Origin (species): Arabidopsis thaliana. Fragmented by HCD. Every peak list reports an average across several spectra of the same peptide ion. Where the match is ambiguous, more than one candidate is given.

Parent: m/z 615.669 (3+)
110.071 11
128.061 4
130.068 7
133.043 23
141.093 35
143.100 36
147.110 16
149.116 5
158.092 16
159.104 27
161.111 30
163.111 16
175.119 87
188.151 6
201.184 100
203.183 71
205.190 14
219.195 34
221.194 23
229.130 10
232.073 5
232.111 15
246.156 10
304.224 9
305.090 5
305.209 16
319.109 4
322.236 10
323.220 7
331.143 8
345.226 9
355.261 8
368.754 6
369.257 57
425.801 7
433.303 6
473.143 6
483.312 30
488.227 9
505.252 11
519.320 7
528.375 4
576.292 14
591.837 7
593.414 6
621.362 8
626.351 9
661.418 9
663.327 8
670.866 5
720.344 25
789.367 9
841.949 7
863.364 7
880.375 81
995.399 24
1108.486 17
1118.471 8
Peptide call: (+304.21)-K(+304.21)IDC(+57.02)GSAC(+57.02)VAR
Match probability: 99%
Alternatives: -
Modifications: an iTRAQ 8-plex tag on the N-terminus, an iTRAQ 8-plex tag on K1, carbamidomethylation on C4 and carbamidomethylation on C8
Molecular formula: C62[13C]14H133N23[15N]2O23S2
Calculated monoisotopic mass: 1843.9858 Da
Backbone bonds with an ion: 10 of 10
From protein: Gibberellin-regulated protein 1 (GASA1, P46689)
Residues: 37-47
Organism: Arabidopsis thaliana
Residues the ladder does not order: none
Annotated peaks: y1 = 175.119; y8 = 880.375; b1^2+ = 369.257; b3^2+ = 483.312; y7 = 720.344; y9 = 995.399; imm C(cam) = 133.043; y10 = 1108.486; intact tag = 305.209; y1-NH3 = 158.092; y5 = 576.292; y4 = 505.252; y2 = 246.156; y2-NH3 = 229.130; y4-NH3 = 488.227; b6-H2O^2+ = 626.351; y3 = 345.226; AC(+57.02)V internal = 331.143; y6 = 663.327; b2^2+ = 425.801; b5^2+ = 591.837; y8-NH3 = 863.364; C(+57.02)GS internal = 305.090; AC(+57.02) internal = 232.073; b7^2+ = 670.866; SAC(+57.02) internal = 319.109